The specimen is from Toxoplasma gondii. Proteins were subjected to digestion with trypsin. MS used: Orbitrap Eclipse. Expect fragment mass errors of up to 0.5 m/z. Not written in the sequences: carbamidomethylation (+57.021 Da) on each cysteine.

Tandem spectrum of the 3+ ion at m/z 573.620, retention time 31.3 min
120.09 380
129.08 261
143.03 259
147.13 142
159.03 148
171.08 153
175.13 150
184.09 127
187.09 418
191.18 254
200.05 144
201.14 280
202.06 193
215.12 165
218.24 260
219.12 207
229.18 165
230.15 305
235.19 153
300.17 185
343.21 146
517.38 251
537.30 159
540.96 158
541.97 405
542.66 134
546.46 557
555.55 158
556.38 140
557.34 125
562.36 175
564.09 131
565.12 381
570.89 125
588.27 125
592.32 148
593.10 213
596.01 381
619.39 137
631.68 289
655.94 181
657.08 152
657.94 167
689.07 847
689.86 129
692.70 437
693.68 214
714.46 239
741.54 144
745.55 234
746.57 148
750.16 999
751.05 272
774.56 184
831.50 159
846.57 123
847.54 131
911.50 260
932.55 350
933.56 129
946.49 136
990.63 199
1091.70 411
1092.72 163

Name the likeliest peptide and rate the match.
NDIDAVTTDKEAVEAK
Reliability: confident

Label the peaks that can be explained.
y1-H2O: 129.08
y1: 147.13
y2-NH3: 201.14
y2: 218.24
b2: 230.15
b3: 343.21
y5: 517.38
b10++ or y10-H2O++: 537.30
y10++: 546.46
y11++: 596.01
y12++: 631.68
y13++: 689.07
y14++: 745.55
y7: 774.56
y9: 990.63
y10: 1091.70
y10 isotope: 1092.72

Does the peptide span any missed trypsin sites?
Cleavage was missed after K10, for a total of 1.